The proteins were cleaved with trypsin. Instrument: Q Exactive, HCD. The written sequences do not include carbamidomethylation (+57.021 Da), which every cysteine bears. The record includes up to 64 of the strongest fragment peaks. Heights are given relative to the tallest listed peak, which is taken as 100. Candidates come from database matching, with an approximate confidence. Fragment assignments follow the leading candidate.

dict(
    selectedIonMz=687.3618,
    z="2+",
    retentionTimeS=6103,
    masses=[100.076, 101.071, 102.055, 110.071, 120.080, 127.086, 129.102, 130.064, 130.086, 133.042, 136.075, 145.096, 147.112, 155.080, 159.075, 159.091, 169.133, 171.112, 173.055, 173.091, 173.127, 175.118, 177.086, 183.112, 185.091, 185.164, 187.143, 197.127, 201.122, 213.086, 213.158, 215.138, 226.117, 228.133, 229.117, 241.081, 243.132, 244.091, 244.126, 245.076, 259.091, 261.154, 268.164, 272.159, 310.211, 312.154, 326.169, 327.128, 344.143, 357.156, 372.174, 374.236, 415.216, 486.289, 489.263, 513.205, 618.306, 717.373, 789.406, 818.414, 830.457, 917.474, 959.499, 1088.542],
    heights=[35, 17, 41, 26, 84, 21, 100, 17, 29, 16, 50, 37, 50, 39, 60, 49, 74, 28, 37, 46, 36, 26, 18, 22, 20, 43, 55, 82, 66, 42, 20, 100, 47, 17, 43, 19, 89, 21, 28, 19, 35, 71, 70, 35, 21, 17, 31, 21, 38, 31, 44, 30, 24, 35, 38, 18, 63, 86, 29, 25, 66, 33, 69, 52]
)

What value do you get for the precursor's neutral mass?
Computed: 1372.709 Da. Method: (m/z − 1.00728) × 2.

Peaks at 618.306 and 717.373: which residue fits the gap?
The spacing of 99.067 matches valine (V), whose residue mass is 99.068.

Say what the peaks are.
147.112,y1
261.154,y2
374.236,y3
489.263,y4
618.306,y5
717.373,y6
830.457,y7
959.499,y8
1088.542,y9
173.091,b2
415.216,b4
129.102,y1-H2O
130.086,y1-NH3
244.126,y2-NH3
155.080,b2-H2O
268.164,b3-H2O
145.096,a2
344.143,internal VED
372.174,internal LEE
102.055,E immonium

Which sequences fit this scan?
ATLEELVEDLNK
Conf.: 0.99

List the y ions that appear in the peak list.
y1, y2, y3, y4, y5, y6, y7, y8 and y9.

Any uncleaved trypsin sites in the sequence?
Count: 0.

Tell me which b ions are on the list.
b2 and b4.